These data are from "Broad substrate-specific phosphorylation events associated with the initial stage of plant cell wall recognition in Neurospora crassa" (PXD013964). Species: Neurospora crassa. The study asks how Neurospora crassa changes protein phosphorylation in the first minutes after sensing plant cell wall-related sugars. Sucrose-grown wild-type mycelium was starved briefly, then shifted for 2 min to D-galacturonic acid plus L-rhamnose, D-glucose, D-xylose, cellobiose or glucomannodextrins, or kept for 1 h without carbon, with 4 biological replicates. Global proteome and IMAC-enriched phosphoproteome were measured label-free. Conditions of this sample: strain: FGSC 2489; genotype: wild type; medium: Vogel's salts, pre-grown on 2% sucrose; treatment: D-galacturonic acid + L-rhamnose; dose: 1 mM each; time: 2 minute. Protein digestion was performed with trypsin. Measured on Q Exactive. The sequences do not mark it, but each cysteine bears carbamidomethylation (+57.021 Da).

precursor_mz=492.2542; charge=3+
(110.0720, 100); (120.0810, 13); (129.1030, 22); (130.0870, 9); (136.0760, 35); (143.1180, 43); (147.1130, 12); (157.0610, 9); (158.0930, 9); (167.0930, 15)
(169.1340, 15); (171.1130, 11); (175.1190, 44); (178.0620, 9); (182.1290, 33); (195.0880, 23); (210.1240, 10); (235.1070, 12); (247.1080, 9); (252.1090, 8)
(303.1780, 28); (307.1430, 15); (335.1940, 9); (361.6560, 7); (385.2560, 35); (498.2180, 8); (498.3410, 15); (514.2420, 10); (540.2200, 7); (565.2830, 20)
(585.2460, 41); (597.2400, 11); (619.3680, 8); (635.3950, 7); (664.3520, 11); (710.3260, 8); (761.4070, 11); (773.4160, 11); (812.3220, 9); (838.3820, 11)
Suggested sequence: GHGVYLSPVTETSK (0.99)
PTMs: none | Formula: C65H103N17O22 | Error: -3.8 ppm | Intensity explained: 39% | Cleavages seen: 8 of 13 | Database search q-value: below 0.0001 | Protein match: fructose-bisphosphatase (NCU04483, Q7RYC4)
Peak annotations:
(110.0720, 100) [immonium H]; (120.0810, 13) [unknown]; (129.1030, 22) [y1-H2O]; (130.0870, 9) [y1-NH3]; (136.0760, 35) [immonium Y]; (143.1180, 43) [unknown]; (147.1130, 12) [y1]; (157.0610, 9) [unknown]; (158.0930, 9) [unknown]; (167.0930, 15) [a2]
(169.1340, 15) [unknown]; (171.1130, 11) [unknown]; (175.1190, 44) [unknown]; (178.0620, 9) [unknown]; (182.1290, 33) [unknown]; (195.0880, 23) [b2]; (210.1240, 10) [unknown]; (235.1070, 12) [unknown]; (247.1080, 9) [unknown]; (252.1090, 8) [b3]
(303.1780, 28) [unknown]; (307.1430, 15) [unknown]; (335.1940, 9) [y3]; (361.6560, 7) [unknown]; (385.2560, 35) [unknown]; (498.2180, 8) [unknown]; (498.3410, 15) [unknown]; (514.2420, 10) [b5]; (540.2200, 7) [unknown]; (565.2830, 20) [y5]
(585.2460, 41) [unknown]; (597.2400, 11) [unknown]; (619.3680, 8) [unknown]; (635.3950, 7) [unknown]; (664.3520, 11) [y6]; (710.3260, 8) [unknown]; (761.4070, 11) [y7]; (773.4160, 11) [unknown]; (812.3220, 9) [unknown]; (838.3820, 11) [unknown]